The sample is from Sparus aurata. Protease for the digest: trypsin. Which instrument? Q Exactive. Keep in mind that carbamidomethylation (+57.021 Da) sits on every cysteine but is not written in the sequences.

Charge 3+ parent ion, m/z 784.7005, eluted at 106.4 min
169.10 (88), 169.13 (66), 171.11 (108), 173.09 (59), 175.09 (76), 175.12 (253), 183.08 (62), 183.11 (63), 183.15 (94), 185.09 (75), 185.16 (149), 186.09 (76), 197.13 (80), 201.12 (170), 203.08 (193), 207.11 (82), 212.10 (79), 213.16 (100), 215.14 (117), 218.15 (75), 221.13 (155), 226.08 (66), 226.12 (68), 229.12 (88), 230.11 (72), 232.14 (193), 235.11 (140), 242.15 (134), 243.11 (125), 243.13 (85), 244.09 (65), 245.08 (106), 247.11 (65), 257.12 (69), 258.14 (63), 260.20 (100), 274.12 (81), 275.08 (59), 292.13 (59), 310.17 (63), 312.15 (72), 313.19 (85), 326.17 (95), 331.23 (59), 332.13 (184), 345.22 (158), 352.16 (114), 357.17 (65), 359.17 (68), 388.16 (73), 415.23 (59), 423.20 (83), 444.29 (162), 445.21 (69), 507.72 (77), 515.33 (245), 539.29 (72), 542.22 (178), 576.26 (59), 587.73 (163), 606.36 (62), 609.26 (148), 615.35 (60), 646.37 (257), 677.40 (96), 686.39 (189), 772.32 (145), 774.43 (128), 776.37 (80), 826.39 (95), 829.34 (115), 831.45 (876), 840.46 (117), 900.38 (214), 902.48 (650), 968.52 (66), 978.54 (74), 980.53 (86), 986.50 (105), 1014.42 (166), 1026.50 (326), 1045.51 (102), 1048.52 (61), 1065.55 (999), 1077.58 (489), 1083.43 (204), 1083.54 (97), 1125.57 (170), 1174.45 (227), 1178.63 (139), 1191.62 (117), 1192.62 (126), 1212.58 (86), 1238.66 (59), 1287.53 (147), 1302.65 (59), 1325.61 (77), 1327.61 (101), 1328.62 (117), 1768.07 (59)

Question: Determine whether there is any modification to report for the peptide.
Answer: No modification to report.

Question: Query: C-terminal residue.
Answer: Residue: arginine (R).

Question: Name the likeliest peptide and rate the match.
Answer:
  VDHAGEYGANCIYAGQMAVLGR | firm, 99%

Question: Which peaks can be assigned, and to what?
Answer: 175.12 = y1, 232.14 = y2, 345.22 = y3, 444.29 = y4, 515.33 = y5, 646.37 = y6, 774.43 = y7, 831.45 = y8, 902.48 = y9, 1065.55 = y10, 1178.63 = y11, 352.16 = b3, 423.20 = b4, 212.10 = b4 2+, 609.26 = b6, 772.32 = b7, 829.34 = b8, 900.38 = b9, 1014.42 = b10, 507.72 = b10 2+, 1174.45 = b11, 587.73 = b11 2+, 1287.53 = b12, 1048.52 = y10-NH3, 171.11 = internal AV, 175.09 = internal MA-CO, 185.16 = internal VL-CO, 186.09 = internal AN, 203.08 = internal MA, 207.11 = internal YA-CO, 213.16 = internal VL, 235.11 = internal YA, 243.11 = internal GAN, 257.12 = internal AGQ, 274.12 = internal CI, 275.08 = internal NC, 292.13 = internal YGA, 388.16 = internal NCI

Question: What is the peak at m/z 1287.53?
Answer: The peak at m/z 1287.53 belongs to b12, i.e. the first 12 residues (VDHAGEYGANCI), charge 1+.